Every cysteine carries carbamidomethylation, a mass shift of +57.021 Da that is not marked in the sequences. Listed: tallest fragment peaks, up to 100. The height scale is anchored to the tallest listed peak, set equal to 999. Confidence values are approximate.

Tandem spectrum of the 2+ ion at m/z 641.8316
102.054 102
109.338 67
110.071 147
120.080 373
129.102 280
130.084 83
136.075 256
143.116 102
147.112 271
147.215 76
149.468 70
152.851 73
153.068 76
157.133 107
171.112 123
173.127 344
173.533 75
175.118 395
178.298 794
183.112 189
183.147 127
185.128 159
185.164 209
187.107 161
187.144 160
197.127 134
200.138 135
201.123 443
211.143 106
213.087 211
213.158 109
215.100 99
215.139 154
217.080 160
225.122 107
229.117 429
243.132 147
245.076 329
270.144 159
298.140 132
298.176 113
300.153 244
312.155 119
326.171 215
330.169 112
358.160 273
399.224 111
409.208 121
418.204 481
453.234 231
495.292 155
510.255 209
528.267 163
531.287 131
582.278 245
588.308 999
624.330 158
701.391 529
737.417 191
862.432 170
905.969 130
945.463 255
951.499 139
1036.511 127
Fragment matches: 175.118 -> y1 +R, 418.204 -> y4 +GGE, 531.287 -> y5 +I, 588.308 -> y6 +G, 701.391 -> y7 +L, 945.463 -> y9 +DE, 225.122 -> b2 +(pyro)-QI, 453.234 -> b4 +LD, 582.278 -> b5 +E, 197.127 -> a2, 300.153 -> internal ELG, 358.160 -> internal LDE, 102.054 -> E immonium
Peptide: (pyro)-QILDELGIGGER
Conf.: 0.99
Modified residues: cyclisation to pyroglutamate on the N-terminus; Chemical formula: C55H91N15O20; Theoretical neutral mass: 1281.6565 Da; Mass error: -6.1 ppm; Share of listed intensity explained: 31%; Cleavages seen: 8 of 11; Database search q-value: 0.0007; Species: Methanococcus maripaludis; Neutral mass: 1281.649 Da; Order taken from the database: Q1-I2, G9-E11

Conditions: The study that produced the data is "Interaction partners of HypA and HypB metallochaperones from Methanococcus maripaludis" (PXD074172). The origin of the sample is Methanococcus maripaludis. Digestion protease: trypsin. Acquired on Orbitrap Fusion Lumos.